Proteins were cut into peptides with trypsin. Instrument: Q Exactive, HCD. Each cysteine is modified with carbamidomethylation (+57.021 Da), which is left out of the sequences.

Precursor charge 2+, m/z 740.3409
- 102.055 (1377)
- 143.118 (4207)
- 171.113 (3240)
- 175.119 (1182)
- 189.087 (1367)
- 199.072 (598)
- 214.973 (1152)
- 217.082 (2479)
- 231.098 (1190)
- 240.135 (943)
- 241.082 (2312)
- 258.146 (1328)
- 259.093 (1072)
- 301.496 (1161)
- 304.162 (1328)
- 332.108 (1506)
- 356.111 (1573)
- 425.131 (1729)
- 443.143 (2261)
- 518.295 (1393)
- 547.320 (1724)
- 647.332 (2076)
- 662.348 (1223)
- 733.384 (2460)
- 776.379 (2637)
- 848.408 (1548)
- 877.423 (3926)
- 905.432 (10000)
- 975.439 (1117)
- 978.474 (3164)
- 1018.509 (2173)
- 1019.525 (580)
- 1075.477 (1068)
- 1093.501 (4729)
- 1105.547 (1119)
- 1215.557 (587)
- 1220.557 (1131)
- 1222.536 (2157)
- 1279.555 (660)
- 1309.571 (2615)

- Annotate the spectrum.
  * 304.162 = y2
* 518.295 = y4
* 647.332 = y5
* 776.379 = y6
* 877.423 = y7
* 978.474 = y8
* 1093.501 = y9
* 1222.536 = y10
* 1309.571 = y11
* 171.113 = b2
* 258.146 = b3
* 1075.477 = y9-H2O
* 240.135 = b3-H2O
* 143.118 = a2
* 189.087 = internal SE-CO
* 199.072 = internal SE-H2O
* 217.082 = internal SE
* 231.098 = internal TE
* 241.082 = internal EE-H2O
* 259.093 = internal EE
* 332.108 = internal SED
* 102.055 = imm E

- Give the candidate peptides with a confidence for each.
  GLSEDTTEETLRE
Confidence in the match: 99%

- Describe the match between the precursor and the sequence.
  theoretical_mz=740.3441; error=-4.3 ppm.

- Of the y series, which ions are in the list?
  y2, y4, y5, y6, y7, y8, y9, y10 and y11.

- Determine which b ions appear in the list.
  b2 and b3.

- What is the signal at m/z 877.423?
  The ion observed at m/z 877.423 is y7. It represents the last 7 residues (TEETLRE), charge 1+.